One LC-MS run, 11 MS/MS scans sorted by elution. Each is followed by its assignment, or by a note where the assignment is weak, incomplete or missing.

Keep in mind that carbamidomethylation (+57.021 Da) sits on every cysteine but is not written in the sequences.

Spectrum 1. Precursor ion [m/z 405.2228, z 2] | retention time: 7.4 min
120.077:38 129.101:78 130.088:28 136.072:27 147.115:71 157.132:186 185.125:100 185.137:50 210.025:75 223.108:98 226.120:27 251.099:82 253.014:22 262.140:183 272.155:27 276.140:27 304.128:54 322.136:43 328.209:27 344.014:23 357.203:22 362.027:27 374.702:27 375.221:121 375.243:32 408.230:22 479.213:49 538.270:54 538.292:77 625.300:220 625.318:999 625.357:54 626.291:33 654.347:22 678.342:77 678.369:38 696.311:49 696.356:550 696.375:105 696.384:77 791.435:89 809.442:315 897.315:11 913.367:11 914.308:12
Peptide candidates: {"LASYLDK": "50%", "IASYIDK": "50%"}
Measured neutral mass: 808.431 Da
Assignments, assuming the first: 147.115 y_1, 262.140 y_2, 375.221 y_3, 538.292 y_4, 625.318 y_5, 696.356 y_6, 185.125 b_2, 272.155 b_3, 129.101 y_1-H2O, 130.088 y_1-NH3, 678.342 y_6-H2O, 157.132 a_2, 809.442 p, 479.213 int. SYLD

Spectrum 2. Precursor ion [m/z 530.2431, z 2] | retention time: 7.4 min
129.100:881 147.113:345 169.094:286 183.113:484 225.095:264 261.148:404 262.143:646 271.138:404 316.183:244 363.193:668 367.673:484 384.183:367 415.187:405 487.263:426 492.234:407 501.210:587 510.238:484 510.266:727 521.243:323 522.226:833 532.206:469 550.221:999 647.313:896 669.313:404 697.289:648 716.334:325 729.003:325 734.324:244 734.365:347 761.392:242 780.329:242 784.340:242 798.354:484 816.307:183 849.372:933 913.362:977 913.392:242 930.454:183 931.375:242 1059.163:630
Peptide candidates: {"(-17.03)-QVDSHFTDK": "80%"}
Measured neutral mass: 1058.472 Da
Assignments: 147.113 y_1, 262.143 y_2, 363.193 y_3, 647.313 y_5, 367.673 y_6++, 849.372 y_7, 550.221 b_5, 697.289 b_6, 798.354 b_7, 913.362 b_8, 129.100 y_1-H2O, 716.334 y_6-H2O, 532.206 b_5-H2O, 780.329 b_7-H2O, 183.113 a_2, 522.226 a_5, 521.243 p-H2O++, 501.210 int. HFTD

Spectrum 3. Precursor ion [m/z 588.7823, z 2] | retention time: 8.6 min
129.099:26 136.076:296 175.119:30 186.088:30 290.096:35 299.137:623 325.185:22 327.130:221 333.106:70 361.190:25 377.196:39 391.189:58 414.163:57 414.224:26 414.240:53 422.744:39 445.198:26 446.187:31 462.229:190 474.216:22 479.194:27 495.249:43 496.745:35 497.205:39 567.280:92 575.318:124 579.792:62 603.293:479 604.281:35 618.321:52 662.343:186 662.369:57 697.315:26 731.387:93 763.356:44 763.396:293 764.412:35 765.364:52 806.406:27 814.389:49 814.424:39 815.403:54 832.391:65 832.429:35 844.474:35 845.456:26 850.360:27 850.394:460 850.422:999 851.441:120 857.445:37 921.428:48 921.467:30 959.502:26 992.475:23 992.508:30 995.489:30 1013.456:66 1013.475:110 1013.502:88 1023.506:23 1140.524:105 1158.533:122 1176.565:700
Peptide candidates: {"YYSTSIATDR": "99%"}
Modified residues: none
Measured neutral mass: 1175.550 Da
Order not shown by the fragments: T8-D9
Assignments: 175.119 y_1, 391.189 y_3, 462.229 y_4, 575.318 y_5, 662.343 y_6, 763.396 y_7, 850.422 y_8, 1013.502 y_9, 327.130 b_2, 414.163 b_3, 445.198 y_4-NH3, 832.429 y_8-H2O, 995.489 y_9-H2O, 497.205 b_4-H2O, 697.315 b_6-H2O, 299.137 a_2, 136.076 imm(Y)

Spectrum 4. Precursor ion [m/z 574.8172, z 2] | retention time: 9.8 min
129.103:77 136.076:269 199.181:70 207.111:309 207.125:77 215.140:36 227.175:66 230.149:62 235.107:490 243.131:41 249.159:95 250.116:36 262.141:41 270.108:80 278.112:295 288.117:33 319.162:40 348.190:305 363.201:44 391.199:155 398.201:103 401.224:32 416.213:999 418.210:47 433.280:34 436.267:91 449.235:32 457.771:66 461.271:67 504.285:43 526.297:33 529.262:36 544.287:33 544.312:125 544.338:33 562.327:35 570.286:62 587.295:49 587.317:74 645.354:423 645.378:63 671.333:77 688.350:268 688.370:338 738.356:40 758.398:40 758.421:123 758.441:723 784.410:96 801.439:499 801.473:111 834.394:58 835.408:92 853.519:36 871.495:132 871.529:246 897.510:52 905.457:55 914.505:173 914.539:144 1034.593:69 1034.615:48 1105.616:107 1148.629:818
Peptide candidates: none found
Measured neutral mass: 1147.620 Da

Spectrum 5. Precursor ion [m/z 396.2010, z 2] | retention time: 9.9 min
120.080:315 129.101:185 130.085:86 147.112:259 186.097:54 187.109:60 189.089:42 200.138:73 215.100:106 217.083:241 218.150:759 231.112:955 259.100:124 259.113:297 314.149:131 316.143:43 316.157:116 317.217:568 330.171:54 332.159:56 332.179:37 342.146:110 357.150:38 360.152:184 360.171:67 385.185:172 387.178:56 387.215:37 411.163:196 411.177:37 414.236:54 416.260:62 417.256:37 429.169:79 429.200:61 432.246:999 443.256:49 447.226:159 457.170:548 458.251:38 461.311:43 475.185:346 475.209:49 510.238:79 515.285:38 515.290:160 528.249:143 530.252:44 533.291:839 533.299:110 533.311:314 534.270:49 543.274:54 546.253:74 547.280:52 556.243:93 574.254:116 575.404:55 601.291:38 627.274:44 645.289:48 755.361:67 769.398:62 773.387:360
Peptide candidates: {"(-17.03)-QFTDVAK": "75%"}
Measured neutral mass: 790.387 Da
Assignments: 147.112 y_1, 218.150 y_2, 317.217 y_3, 432.246 y_4, 533.291 y_5, 259.113 b_2, 360.152 b_3, 475.185 b_4, 574.254 b_5, 645.289 b_6, 129.101 y_1-H2O, 130.085 y_1-NH3, 200.138 y_2-H2O, 414.236 y_4-H2O, 515.285 y_5-H2O, 342.146 b_3-H2O, 457.170 b_4-H2O, 556.243 b_5-H2O, 627.274 b_6-H2O, 231.112 a_2, 332.159 a_3, 546.253 a_5, 189.089 int. TD-CO, 217.083 int. TD, 120.080 imm(F)

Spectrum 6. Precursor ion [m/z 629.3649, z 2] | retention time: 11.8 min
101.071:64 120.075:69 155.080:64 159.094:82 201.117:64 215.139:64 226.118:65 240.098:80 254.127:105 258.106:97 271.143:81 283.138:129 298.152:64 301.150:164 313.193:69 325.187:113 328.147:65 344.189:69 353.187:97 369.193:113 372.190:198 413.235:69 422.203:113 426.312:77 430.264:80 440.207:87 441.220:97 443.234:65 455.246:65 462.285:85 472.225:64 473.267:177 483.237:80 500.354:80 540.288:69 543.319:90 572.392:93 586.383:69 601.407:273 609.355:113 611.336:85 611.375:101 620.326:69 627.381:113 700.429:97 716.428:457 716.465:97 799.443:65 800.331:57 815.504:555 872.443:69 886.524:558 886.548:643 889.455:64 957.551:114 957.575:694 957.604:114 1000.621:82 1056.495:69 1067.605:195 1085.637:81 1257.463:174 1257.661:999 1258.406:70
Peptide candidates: {"ATQAAVDTLVLR": "99%"}
Modified residues: none
Measured neutral mass: 1256.715 Da
Order not shown by the fragments: A1-T2, L9-R12
Assignments: 500.354 y_4, 601.407 y_5, 716.428 y_6, 815.504 y_7, 886.524 y_8, 957.575 y_9, 1085.637 y_10, 543.319 y_10++, 301.150 b_3, 372.190 b_4, 1067.605 y_10-H2O, 155.080 b_2-H2O, 283.138 b_3-H2O, 101.071 imm(Q)

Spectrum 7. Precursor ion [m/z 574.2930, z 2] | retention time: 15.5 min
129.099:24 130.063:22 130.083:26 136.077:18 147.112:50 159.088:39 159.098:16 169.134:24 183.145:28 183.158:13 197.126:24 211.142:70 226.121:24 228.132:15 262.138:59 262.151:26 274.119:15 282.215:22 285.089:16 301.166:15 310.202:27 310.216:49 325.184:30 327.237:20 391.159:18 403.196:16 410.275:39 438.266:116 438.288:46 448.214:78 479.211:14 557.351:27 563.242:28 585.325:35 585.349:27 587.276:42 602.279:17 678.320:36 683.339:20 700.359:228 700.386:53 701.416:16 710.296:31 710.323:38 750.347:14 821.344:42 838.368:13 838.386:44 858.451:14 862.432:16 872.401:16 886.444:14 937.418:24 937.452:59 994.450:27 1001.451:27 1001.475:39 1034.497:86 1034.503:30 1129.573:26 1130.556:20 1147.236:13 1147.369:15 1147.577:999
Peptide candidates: unassigned
Measured neutral mass: 1146.571 Da

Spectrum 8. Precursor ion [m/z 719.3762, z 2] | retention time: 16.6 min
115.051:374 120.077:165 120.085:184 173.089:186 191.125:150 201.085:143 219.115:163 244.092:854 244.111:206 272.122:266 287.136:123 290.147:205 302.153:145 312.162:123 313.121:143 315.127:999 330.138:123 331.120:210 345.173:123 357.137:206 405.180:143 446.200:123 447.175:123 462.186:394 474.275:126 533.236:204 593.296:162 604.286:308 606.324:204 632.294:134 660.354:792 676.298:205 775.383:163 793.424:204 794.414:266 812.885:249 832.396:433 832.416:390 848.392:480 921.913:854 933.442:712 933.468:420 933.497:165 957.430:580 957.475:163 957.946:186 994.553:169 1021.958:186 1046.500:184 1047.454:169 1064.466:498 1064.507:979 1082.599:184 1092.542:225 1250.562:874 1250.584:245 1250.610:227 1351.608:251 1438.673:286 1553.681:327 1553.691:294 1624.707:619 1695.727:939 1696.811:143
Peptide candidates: no confident match
Measured neutral mass: 1436.738 Da

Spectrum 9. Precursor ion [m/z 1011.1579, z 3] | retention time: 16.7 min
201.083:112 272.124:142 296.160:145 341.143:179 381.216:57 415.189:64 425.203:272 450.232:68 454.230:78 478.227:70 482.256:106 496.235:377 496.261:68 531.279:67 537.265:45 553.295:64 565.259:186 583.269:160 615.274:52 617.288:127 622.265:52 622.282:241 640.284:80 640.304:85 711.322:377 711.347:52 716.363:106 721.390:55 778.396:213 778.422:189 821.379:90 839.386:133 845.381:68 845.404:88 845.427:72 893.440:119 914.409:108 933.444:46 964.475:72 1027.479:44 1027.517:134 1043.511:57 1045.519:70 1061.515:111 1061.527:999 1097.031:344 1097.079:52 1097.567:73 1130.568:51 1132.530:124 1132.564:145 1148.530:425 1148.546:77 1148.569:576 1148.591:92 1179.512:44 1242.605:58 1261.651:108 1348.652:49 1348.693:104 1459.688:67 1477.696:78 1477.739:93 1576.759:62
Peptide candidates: {"(-17.03)-QIAEASGAQPGGELYVEALSPADGPASTYAK": "90%"}
Modified residues: cyclisation to pyroglutamate on the N-terminus
Measured neutral mass: 3030.452 Da
Order not shown by the fragments: Q1-A3, P10-E13, L14-Y15, A18-S27, Y29-K31
Assignments: 381.216 y_3, 482.256 y_4, 1348.693 y_14, 1477.696 y_15, 1576.759 y_16, 1097.031 y_22++, 296.160 b_3, 425.203 b_4, 496.235 b_5, 583.269 b_6, 640.284 b_7, 711.322 b_8, 839.386 b_9, 1179.512 b_13, 1459.688 y_15-H2O, 478.227 b_5-H2O, 565.259 b_6-H2O, 622.282 b_7-H2O, 821.379 b_9-H2O, 272.124 int. AEA, 341.143 int. PGGE, 617.288 int. PGGELY

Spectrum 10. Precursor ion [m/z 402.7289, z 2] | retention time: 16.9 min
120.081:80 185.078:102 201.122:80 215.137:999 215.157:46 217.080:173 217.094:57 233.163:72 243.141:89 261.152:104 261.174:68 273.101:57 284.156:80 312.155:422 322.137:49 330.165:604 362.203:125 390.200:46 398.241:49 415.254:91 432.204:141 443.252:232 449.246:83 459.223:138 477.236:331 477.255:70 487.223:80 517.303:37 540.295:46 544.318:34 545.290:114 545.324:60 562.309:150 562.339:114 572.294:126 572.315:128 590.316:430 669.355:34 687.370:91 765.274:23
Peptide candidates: {"LSELFPV": "50%"}
Measured neutral mass: 803.443 Da
Assignments: 215.137 y_2, 362.203 y_3, 201.122 b_2, 330.165 b_3, 443.252 b_4, 590.316 b_5, 687.370 b_6, 312.155 b_3-H2O, 572.315 b_5-H2O, 669.355 b_6-H2O, 415.254 a_4, 217.080 int. SE, 390.200 int. ELF, 477.236 int. SELF, 120.081 imm(F)

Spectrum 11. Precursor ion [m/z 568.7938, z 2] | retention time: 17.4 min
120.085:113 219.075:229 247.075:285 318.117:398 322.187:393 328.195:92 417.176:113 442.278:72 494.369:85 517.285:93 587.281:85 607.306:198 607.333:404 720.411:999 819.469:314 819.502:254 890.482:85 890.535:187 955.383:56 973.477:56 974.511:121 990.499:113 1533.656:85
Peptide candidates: {"DMAVLGLDFR": "85%"}
Modified residues: none
Measured neutral mass: 1135.573 Da
Order not shown by the fragments: D1-M2, L5-G6, L7-D8, F9-R10
Assignments: 322.187 y_2, 720.411 y_6, 819.469 y_7, 247.075 b_2, 318.117 b_3, 417.176 b_4, 587.281 b_6

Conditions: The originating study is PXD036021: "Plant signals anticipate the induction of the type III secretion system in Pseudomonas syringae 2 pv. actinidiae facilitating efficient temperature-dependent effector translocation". This one is from Pseudomonas syringae. The digest was prepared with trypsin. The data come from TripleTOF 5600.